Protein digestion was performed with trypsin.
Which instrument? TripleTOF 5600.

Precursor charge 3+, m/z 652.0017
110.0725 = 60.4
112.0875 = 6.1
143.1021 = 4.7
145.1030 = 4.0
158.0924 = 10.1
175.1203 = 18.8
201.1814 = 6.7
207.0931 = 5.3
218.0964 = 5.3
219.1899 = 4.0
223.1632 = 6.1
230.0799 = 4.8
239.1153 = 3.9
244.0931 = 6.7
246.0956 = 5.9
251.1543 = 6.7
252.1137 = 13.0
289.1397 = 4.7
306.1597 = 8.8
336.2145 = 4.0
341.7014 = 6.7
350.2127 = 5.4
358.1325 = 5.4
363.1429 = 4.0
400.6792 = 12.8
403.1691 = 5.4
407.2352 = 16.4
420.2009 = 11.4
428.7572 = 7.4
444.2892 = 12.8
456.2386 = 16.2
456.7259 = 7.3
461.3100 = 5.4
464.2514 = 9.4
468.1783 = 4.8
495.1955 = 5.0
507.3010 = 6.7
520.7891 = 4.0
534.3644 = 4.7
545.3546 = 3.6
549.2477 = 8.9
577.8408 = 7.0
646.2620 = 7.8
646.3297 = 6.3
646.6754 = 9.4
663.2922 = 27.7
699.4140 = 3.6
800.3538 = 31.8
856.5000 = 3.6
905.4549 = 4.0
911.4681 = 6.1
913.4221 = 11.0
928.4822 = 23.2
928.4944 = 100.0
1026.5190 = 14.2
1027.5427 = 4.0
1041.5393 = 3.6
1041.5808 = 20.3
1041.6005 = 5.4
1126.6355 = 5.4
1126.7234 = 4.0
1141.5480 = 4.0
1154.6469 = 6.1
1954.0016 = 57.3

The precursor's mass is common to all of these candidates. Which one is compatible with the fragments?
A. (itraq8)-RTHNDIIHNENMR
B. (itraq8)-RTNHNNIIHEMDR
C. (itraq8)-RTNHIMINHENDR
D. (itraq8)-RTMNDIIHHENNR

Select A ((itraq8)-RTHNDIIHNENMR).

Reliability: 99%
Fragment annotation: 110.0725: imm. H | 112.0875: imm. R-NH3 | 158.0924: y1-NH3 | 175.1203: y1 | 230.0799: internal-ND | 239.1153: internal-TH | 244.0931: internal-NE | 306.1597: y2 | 341.7014: b3-NH3 2+ | 350.2127: b3 2+ | 400.6792: y6 2+ | 403.1691: y3-NH3 | 407.2352: b4 2+ | 420.2009: y3 | 456.2386: b5-NH3 2+ | 461.3100: b1 | 495.1955: internal-HNEN | 534.3644: a2 | 549.2477: y4 | 577.8408: b7 2+ | 646.2620: y5-NH3 | 646.3297: precursor-NH3 3+ | 663.2922: y5 | 699.4140: b3 | 800.3538: y6 | 911.4681: b5-NH3 | 913.4221: y7 | 928.4944: b5 | 1026.5190: y8 | 1041.5808: b6 | 1141.5480: y9 | 1154.6469: b7 | 1954.0016: precursor